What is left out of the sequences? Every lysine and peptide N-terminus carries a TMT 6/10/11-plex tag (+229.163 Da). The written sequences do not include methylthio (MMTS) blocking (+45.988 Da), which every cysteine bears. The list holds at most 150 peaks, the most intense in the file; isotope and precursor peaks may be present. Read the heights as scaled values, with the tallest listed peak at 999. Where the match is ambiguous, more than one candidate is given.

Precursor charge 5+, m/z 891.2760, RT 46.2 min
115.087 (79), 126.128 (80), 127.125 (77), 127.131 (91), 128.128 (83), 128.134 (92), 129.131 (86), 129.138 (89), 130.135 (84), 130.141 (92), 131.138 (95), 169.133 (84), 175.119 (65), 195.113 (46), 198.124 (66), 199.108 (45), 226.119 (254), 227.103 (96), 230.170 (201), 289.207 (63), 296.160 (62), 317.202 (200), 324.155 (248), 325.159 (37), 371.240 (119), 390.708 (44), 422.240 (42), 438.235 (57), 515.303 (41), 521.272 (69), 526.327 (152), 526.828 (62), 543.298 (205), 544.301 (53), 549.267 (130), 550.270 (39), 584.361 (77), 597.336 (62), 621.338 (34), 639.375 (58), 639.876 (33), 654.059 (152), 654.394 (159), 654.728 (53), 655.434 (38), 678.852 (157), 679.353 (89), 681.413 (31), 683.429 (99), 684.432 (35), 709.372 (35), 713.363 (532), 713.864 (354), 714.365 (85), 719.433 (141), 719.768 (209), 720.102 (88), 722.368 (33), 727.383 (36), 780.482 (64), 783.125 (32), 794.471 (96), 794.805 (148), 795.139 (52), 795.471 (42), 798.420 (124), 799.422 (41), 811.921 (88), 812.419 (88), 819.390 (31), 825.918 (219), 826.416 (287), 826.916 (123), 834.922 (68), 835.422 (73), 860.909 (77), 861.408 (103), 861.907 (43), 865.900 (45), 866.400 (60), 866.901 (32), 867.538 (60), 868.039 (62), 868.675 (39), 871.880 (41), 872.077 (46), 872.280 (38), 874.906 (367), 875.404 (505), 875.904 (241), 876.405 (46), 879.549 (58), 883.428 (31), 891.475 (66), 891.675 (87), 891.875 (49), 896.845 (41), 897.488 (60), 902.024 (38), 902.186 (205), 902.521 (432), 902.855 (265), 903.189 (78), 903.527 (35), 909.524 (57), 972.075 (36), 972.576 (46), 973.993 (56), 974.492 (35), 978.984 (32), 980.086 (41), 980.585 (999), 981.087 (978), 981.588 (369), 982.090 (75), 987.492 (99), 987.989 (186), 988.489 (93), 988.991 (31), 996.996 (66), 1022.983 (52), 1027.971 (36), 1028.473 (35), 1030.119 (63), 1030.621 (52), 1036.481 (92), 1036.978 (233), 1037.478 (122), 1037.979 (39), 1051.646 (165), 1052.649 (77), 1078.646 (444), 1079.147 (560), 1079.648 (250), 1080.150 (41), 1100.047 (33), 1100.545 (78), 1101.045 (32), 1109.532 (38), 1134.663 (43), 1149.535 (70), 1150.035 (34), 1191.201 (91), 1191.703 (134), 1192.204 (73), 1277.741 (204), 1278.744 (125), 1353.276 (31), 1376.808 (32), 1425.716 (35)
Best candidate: SPEPSAVTSRDS[Phospho]PQPPEPQPVPEKVPEPKPEPVR - 0.98
Modified residues: phosphorylation on S12; Molecular formula: C186[13C]12H319N47[15N]3O63P; Calculated monoisotopic mass: 4451.3346 Da; Error: +2.0 ppm; Share of listed intensity explained: 86%; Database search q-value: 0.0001; Taxon: Mus musculus; Measured neutral mass: 4451.344 Da; Order not fixed by the main ion series: P2-E3, P4-S5, T8-R10, S12-Q14, P15-E17, P18-Q19, P22-E23, P26-E27, P28-K29, P30-E31, P32-V33
Interpreted peaks: 126.128 (reporter), 127.125 (reporter), 127.131 (reporter), 128.128 (reporter), 128.134 (reporter), 129.131 (reporter), 129.138 (reporter), 130.135 (reporter), 130.141 (reporter), 131.138 (reporter), 175.119 (y1+), 195.113 (internal PP), 198.124 (internal PQ-CO), 199.108 (internal PE-CO), 226.119 (internal PQ), 227.103 (internal PE), 230.170 (tag ion), 289.207 (a1+), 317.202 (b1+), 324.155 (internal PEP), 325.159 (internal PEP iso1), 371.240 (y3+), 422.240 (internal PQPV), 515.303 (a3+), 526.327 (y7++), 526.828 (y7++ iso1), 543.298 (b3+), 544.301 (b3+ iso1), 549.267 (internal PQPPE), 550.270 (internal PQPPE iso1), 584.361 (internal PEK), 597.336 (y5+), 621.338 (b10++), 639.375 (y9++), 639.876 (y9++ iso1), 654.059 (y13+++), 654.394 (y13+++ iso1), 654.728 (y13+++ iso2), 678.852 (b11++), 679.353 (b11++ iso1), 681.413 (internal PEPK), 683.429 (internal VPEK), 684.432 (internal VPEK iso1), 709.372 (b5-H2O+), 713.363 (b12-H3PO4++), 713.864 (b12-H3PO4++ iso1), 714.365 (b12-H3PO4++ iso2), 719.433 (y15+++), 719.768 (y15+++ iso1), 720.102 (y15+++ iso2), 727.383 (b5+), 780.482 (internal PVPEK), 794.471 (y17+++), 794.805 (y17+++ iso1), 795.139 (y17+++ iso2), 795.471 (y17+++ iso3), 798.420 (b6+), 799.422 (b6+ iso1), 825.918 (b14-H3PO4++), 826.416 (b14-H3PO4++ iso1), 826.916 (b14-H3PO4++ iso2), 865.900 (b14-H2O++), 866.400 (b14-NH3++), 866.901 (b14-NH3++ iso1), 867.538 (y11++), 868.039 (y11++ iso1), 874.906 (b14++), 875.404 (b14++ iso1), 875.904 (b14++ iso2), 876.405 (b14++ iso3), 879.549 (internal PVPEKV), 897.488 (b7+), 902.186 (y20+++), 902.521 (y20+++ iso1), 902.855 (y20+++ iso2), 903.189 (y20+++ iso3), 909.524 (internal PEKVPE), 972.075 (y13-NH3++), 972.576 (y13-NH3++ iso1), 980.585 (y13++), 981.087 (y13++ iso1), 981.588 (y13++ iso2), 982.090 (y13++ iso3), 987.492 (b17-H3PO4++), 987.989 (b17-H3PO4++ iso1), 988.489 (b17-H3PO4++ iso2), 988.991 (b17-H3PO4++ iso3), 1027.971 (b17-NH3++), 1028.473 (b17-NH3++ iso1), 1030.119 (y14++), 1030.621 (y14++ iso1), 1036.481 (b17++), 1051.646 (y7+), 1052.649 (y7+ iso1), 1078.646 (y15++), 1079.147 (y15++ iso1), 1079.648 (y15++ iso2), 1080.150 (y15++ iso3), 1100.047 (b19-H3PO4++), 1100.545 (b19-H3PO4++ iso1), 1101.045 (b19-H3PO4++ iso2), 1191.201 (y17++), 1191.703 (y17++ iso1), 1192.204 (y17++ iso2), 1277.741 (y9+), 1278.744 (y9+ iso1), 1376.808 (y10+), 1425.716 (b12-H3PO4+)

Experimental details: Organism(s): Mus musculus. Tissue proteins extracted, trypsin digested, TMT 10-plex labeled and pooled; acetyl-lysine immunoaffinity enrichment, then TiO2 phosphopeptide enrichment of flow-through; 2D nanoLC-MS/MS on Dionex UltiMate 3000 with Orbitrap Fusion Lumos, MS2 quantification. Conditions of this sample: strain: C57BL/6J; material: quadriceps muscle; extract: TiO2 phosphopeptide enrichment (acetyl-lysine flow-through); sex: male; mixed groups: young, aged, aged + Corylin, pooled reference. Cleaved with trypsin. Instrument used: Orbitrap Fusion Lumos.